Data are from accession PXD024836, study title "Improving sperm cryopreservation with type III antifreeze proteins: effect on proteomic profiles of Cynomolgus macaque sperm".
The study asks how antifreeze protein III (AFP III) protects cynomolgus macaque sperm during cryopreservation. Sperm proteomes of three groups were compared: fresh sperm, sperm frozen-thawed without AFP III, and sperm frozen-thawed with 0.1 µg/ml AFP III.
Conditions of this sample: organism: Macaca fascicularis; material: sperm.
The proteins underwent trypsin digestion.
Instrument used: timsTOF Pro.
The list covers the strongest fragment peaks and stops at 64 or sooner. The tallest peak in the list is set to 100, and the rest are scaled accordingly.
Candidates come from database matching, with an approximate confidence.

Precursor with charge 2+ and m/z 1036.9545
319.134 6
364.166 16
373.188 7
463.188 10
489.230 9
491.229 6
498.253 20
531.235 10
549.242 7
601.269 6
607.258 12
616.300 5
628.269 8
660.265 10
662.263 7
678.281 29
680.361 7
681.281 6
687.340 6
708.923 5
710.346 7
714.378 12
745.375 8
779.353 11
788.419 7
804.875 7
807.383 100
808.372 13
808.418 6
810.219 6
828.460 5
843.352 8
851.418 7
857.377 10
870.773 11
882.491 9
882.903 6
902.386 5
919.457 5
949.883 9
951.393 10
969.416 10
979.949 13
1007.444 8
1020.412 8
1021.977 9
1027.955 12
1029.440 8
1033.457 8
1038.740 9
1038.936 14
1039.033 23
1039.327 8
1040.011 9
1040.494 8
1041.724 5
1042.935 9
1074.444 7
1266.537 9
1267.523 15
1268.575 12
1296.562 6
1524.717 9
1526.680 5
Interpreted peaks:
m/z 498.25: y3
m/z 531.24: b4-18
m/z 549.24: b4
m/z 660.27: b5-18
m/z 678.28: b5
m/z 807.38: y6
m/z 979.95: y16^2
m/z 1027.96: prec-18^2
m/z 1266.54: b11
m/z 1296.56: y11
Possible peptides:
1. NTFWEVDGSMVPPDWHR: fairly confident, 90%
Modifications: none
Elemental formula: C94H129N25O27S
Share of listed intensity explained: 32%